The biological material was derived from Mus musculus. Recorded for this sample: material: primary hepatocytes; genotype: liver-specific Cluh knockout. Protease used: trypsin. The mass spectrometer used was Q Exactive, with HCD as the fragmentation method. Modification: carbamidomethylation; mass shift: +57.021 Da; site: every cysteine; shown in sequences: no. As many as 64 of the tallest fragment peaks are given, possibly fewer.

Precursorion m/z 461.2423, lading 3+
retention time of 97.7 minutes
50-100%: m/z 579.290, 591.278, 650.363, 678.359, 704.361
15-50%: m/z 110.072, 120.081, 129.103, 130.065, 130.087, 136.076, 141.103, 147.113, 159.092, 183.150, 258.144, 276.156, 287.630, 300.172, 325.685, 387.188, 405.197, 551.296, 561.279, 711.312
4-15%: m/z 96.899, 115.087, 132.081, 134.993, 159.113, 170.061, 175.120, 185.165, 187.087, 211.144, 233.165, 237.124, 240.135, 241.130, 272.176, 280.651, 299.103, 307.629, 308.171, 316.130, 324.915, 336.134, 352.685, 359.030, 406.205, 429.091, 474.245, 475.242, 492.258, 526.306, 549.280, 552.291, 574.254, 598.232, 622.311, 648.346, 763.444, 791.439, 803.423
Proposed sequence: TRFSSVLWEEK
Conf.: confident
Mods: none
Chemical formula: C63H96N16O19
Error: +0.9 ppm
Intensity explained: 72%
Backbone bonds with an ion: 7 of 10
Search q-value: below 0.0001
Protein match: Dehydrogenase/reductase SDR family member 4 (Dhrs4, Q99LB2)
Protein positions: 218-228
Species: Mus musculus
Residues the ladder does not order: T1-S4
Fragment annotation:
120.081: imm(F)
129.103: y1-H2O
130.087: y1-NH3
147.113: y1
159.092: imm(W)
241.130: b2-NH3
258.144: y2-H2O
272.176: int LW-CO
276.156: y2
287.630: y4-NH3²⁺
300.172: int LW
316.130: int WE
352.685: y5²⁺
387.188: y3-H2O
405.197: y3
474.245: b4-H2O
492.258: b4
551.296: a5
561.279: b5-H2O
574.254: y4-NH3
579.290: b5
591.278: y4
650.363: a6
678.359: b6
704.361: y5
763.444: a7
791.439: b7
803.423: y6